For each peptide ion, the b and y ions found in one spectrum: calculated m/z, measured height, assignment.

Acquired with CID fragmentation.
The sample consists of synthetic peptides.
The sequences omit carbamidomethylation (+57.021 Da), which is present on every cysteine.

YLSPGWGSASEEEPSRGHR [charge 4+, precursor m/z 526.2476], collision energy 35
175.119 10 y1
185.103 8 y3++
237.133 3 y6+++
263.154 2 y4++
277.155 370 b2
280.147 3 y7+++
312.178 3 y2
355.196 45 y6++
364.187 207 b3
366.176 23 y9+++
369.199 10 y3
395.187 246 y10+++
418.866 162 y11+++
419.718 119 y7++
461.239 72 b4
466.883 382 y13+++
484.239 273 y8++
528.910 2 y14+++
547.917 14 y15+++
548.760 275 y9++
580.268 308 y16+++
592.276 999 y10++
612.332 11 y5
627.795 389 y11++
643.290 36 b18+++
671.311 234 y12++
699.821 273 y13++
704.340 166 b6
709.385 10 y6
761.362 79 b7
792.861 7 y14++
821.372 7 y15++
838.428 2 y7
848.394 66 b8
867.392 3 b16++
869.898 1 y16++
895.903 2 b17++
919.431 42 b9
1006.463 4 b10
1135.505 1 b11
1183.545 1 y10
1264.548 1 b12
1393.591 1 b13

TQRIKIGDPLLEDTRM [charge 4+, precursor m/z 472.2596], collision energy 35
150.058 22 y1
204.107 1 y3++
230.114 6 b2
250.153 2 b4++
261.621 13 y4++
266.505 9 b7+++
304.847 1 b8+++
306.159 25 y2
314.200 6 b5++
326.142 91 y5++
337.198 32 b9+++
374.893 91 b10+++
382.684 398 y6++
386.215 13 b3
399.253 12 b7++
407.207 55 y3
412.587 579 b11+++
455.601 635 b12+++
463.247 131 y12+++
487.752 9 y8++
493.944 91 b13+++
499.299 52 b4
505.293 283 b9++
522.234 240 y4
527.626 26 b14+++
545.266 19 y9++
552.975 7 y14+++
561.835 999 b10++
579.660 111 b15+++
618.377 421 b11++
627.394 10 b5
630.319 15 y11++
651.277 398 y5
682.898 48 b12++
694.366 3 y12++
740.412 9 b13++
740.478 9 b6
764.361 92 y6
797.499 3 b7
868.986 1 b15++

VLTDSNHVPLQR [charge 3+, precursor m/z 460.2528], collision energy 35
175.119 1 y1
213.160 87 b2
257.161 29 y4++
303.178 3 y2
306.695 7 y5++
314.207 8 b3
375.224 25 y6++
384.188 19 b7++
416.262 10 y3
429.234 7 b4
432.246 4 y7++
433.722 50 b8++
475.762 25 y8++
513.314 170 y4
516.266 2 b5
533.275 35 y9++
538.790 1 b10++
583.799 999 y10++
612.383 7 y5
630.309 1 b6
640.341 83 y11++
749.442 14 y6
767.368 4 b7
866.437 2 b8

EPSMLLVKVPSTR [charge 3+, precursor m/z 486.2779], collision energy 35
175.119 21 y1
227.103 45 b2
230.629 330 y4++
276.167 8 y2
280.164 31 y5++
314.135 12 b3
344.211 76 y6++
363.199 33 y3
393.745 108 y7++
445.175 32 b4
450.287 208 y8++
460.251 999 y4
499.291 13 b9++
506.829 126 y9++
558.259 45 b5
559.320 68 y5
572.350 40 y10++
591.334 13 b11++
615.866 64 y11++
664.392 70 y12++
671.343 14 b6
687.415 18 y6
770.412 9 b7
786.483 4 y7